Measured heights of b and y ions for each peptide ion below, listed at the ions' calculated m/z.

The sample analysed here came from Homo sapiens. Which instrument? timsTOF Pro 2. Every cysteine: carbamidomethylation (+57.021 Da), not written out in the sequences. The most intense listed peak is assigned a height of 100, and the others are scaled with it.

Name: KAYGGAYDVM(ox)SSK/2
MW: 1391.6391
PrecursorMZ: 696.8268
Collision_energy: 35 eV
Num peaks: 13
321.177 57 y3
420.224 52 b4
468.212 76 y4
548.283 69 b6
711.346 88 b7
826.373 59 b8
845.371 74 y7
916.408 16 y8
925.441 100 b9
1030.451 90 y10
1159.509 52 b11
1193.514 52 y11
1264.551 73 y12

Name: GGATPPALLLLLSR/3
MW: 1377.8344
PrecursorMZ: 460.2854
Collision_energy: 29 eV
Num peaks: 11
375.235 96 y3
488.319 46 y4
546.861 82 y10 2+
552.278 60 b7
601.403 100 y5
665.362 68 b8
714.487 14 y6
778.446 37 b9
827.571 30 y7
898.608 45 y8
995.661 25 y9

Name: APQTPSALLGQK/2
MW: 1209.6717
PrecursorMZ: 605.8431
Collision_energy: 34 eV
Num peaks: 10
297.156 50 b3
398.203 77 b4
445.277 76 y4
558.361 50 y5
653.325 40 b7
716.430 67 y7
813.483 100 y8
914.531 58 y9
1042.589 28 y10
1139.642 39 y11

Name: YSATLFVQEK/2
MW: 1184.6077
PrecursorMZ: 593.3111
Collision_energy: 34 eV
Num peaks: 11
276.155 100 y2
404.214 21 y3
423.187 22 b4
503.282 38 y4
650.351 75 y5
683.340 76 b6
763.435 28 y6
782.408 10 b7
864.483 46 y7
935.520 35 y8
1022.552 30 y9

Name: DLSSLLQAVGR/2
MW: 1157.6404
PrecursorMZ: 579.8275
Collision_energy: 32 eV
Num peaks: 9
331.209 90 y3
402.246 46 y4
516.266 17 b5
530.305 100 y5
629.350 54 b6
643.389 83 y6
756.473 41 y7
843.505 48 y8
930.537 36 y9

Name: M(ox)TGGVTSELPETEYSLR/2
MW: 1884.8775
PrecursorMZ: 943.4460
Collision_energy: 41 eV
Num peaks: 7
462.202 100 b5
650.281 39 b7
768.389 76 y6
779.324 33 b8
892.408 31 b9
994.484 42 y8
1107.568 29 y9

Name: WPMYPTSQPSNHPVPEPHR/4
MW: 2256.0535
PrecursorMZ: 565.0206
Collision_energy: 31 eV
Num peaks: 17
409.231 42 y3
415.180 28 b3
416.227 3 y7 2+
484.757 47 y8 2+
541.778 57 y9 2+
578.243 48 b4
633.821 53 y11 2+
635.326 70 y5
734.394 45 y6
741.366 63 y13 2+
776.344 58 b6
791.890 66 y14 2+
831.447 100 y7
863.376 16 b7
968.506 19 y8
1082.549 29 y9
1266.634 24 y11

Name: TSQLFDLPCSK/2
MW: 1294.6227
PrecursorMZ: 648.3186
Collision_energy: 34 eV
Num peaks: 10
317.146 6 b3
394.175 71 y3
430.230 72 b4
491.228 100 y4
604.312 77 y5
692.325 29 b6
719.339 74 y6
805.409 67 b7
866.408 71 y7
979.492 49 y8

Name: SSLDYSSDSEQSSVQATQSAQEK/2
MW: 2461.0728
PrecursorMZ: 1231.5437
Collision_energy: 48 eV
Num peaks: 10
404.214 54 y3
562.283 58 y5
566.246 68 b5
690.342 100 y6
791.389 55 y7
855.337 33 b8
862.427 70 y8
942.369 65 b9
990.485 56 y9
1176.585 29 y11

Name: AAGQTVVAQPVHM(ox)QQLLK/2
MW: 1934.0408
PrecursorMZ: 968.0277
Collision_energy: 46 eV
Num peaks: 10
429.209 34 b5
528.278 35 b6
627.346 53 b7
629.398 58 y5
698.383 61 b8
826.442 58 b9
913.492 61 y7
1109.614 100 y9
1237.672 38 y10
1407.778 56 y12